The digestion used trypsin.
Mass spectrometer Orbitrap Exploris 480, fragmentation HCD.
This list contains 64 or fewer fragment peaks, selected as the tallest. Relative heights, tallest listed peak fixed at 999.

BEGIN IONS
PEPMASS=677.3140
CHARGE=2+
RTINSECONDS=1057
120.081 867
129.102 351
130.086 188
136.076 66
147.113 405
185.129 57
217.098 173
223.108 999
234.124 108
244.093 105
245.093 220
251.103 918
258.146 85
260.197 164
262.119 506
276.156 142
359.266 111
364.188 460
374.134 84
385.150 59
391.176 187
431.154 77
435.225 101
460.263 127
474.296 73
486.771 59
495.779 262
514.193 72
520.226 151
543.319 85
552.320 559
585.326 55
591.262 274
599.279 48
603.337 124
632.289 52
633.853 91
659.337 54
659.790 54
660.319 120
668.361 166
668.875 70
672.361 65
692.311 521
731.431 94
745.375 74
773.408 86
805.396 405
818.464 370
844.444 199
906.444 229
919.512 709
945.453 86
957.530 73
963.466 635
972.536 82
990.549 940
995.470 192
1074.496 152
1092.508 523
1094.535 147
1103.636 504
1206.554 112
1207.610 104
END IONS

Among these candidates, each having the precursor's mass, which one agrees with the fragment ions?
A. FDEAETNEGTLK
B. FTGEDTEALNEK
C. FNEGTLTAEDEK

Answer: C
Looking at matched b and y ions, we get 3 for A, 3 for B and 11 for C.

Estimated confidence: 0.99
Interpreted peaks:
F immonium 120.081
y9 963.466
y10 1092.508
y6 692.311
b2 262.119
y1 147.113
y7 805.396
y1-H2O 129.102
y5 591.262
y8 906.444
b2-NH3 245.093
y1-NH3 130.086
y10-H2O 1074.496
y4 520.226
y2 276.156
y11 1206.554
a2 234.124
y9-H2O 945.453
y2-H2O 258.146
b3-NH3 374.134
b4-NH3 431.154
Further peaks fit a co-eluting peptide: SYLATSKEDVLK, charge 2, m/z 677.37; its peaks: b2 251.103, y2 260.197, y3 359.266, b3 364.188, b4 435.225, y4 474.296, y5 603.337, y6 731.431, y7 818.464, y8 919.512, y9 990.549, b9 995.470, b10 1094.535, y10 1103.636